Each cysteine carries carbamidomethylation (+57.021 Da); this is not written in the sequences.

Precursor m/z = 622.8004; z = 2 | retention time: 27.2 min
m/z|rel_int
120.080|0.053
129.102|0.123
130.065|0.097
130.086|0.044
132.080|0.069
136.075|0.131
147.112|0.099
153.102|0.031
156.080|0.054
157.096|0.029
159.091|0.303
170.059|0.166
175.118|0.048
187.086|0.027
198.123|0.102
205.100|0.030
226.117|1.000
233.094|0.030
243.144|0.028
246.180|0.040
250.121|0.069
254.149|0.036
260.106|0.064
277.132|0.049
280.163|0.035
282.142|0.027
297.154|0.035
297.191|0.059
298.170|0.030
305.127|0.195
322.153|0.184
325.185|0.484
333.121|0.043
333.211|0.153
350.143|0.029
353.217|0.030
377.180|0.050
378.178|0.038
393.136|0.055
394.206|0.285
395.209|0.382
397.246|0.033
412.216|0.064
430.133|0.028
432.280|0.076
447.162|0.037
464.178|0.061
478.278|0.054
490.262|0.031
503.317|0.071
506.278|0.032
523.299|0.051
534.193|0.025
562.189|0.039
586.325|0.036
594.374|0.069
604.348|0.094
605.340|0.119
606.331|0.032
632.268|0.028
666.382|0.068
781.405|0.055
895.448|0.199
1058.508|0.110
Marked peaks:
mz,ion
147.112,y1 +K
246.180,y2 +V
333.211,y3 +S
432.280,y4 +V
503.317,y5 +A
666.382,y6 +Y
781.405,y7 +D
895.448,y8 +N
1058.508,y9 +Y
129.102,y1-H2O
130.086,y1-NH3
447.162,b3-NH3
562.189,b4-NH3
322.153,a2
393.136,internal-YND
464.178,internal-NDYA
136.075,immonium Y
159.091,immonium W
Top candidate: WYNDYAVSVK
Match probability: 99%
PTMs: none
Chemical formula: C59H81N13O17
Explained intensity: 30%
From protein: Immunoglobulin heavy variable 6-1 (IGHV6-1, A0A0B4J1U7)
Location: 79-88
Precursor neutral mass: 1243.586 Da

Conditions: This one is from Homo sapiens. Experimental condition: material: cord blood serum; clinical group: HLA-conferred type 1 diabetes risk; time: birth. Proteolysis was carried out with trypsin. Peptides were fragmented with HCD and the spectra were recorded on Q Exactive HF.